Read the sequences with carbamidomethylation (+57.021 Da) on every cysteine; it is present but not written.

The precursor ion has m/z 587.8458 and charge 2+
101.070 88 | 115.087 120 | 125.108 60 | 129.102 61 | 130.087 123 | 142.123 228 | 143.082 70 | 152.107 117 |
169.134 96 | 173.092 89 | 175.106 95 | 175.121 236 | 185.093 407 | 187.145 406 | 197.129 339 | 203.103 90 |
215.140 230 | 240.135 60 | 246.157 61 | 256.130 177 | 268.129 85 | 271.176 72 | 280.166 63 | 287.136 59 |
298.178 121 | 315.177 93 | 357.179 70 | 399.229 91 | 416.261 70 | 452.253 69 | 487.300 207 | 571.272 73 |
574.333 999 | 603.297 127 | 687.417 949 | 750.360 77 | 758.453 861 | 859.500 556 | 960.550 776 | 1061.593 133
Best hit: LTTTALSAQLR
Match probability: 0.99
Runners-up: n/a
PTMs: none
Calculated monoisotopic mass: 1173.6717 Da
Precursor mass error: +4.5 ppm
Matched intensity: 79%
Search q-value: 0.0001
Protein match: Flagellar motor switch protein FliM (HMPREF9195_01568, A0AA87NQV9)
Assignments:
101.070 → imm Q
173.092 → int TA
175.106 → int TT-CO
175.121 → y1
185.093 → int TT-H2O
187.145 → a2
197.129 → b2-H2O
203.103 → int TT
215.140 → b2
271.176 → y2-NH3
287.136 → int SAQ
298.178 → b3-H2O
399.229 → b4-H2O
416.261 → y3
487.300 → y4
574.333 → y5
687.417 → y6
758.453 → y7
859.500 → y8
960.550 → y9
1061.593 → y10

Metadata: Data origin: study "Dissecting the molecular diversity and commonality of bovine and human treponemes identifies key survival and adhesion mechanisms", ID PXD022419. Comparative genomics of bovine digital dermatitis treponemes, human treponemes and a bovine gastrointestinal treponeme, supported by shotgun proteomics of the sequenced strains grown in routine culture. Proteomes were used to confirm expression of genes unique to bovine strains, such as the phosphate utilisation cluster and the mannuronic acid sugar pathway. Proteolysis: trypsin. Instrument of acquisition: Q Exactive.